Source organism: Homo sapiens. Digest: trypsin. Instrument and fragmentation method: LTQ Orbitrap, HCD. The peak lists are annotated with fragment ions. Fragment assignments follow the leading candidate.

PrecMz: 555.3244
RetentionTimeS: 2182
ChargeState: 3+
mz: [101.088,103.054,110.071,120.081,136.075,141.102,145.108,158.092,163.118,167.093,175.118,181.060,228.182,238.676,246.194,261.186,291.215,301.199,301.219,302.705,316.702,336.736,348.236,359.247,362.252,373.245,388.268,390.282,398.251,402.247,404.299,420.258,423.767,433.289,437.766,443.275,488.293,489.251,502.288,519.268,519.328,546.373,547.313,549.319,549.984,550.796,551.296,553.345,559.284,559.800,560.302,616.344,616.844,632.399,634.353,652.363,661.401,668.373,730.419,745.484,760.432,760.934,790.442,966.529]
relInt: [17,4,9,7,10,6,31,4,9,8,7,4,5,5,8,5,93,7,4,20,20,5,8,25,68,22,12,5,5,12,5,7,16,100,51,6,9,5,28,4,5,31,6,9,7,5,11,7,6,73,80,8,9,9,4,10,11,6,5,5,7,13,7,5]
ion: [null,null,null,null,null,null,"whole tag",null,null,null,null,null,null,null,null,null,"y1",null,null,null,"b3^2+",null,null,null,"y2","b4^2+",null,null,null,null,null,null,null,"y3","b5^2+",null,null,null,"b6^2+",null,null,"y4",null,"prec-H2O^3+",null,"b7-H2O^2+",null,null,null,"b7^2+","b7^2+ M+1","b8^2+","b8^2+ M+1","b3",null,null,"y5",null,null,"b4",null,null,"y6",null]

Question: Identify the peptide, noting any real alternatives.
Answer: (itraq4)-SK(itraq4)QLEEDIAAK(itraq4) (99%)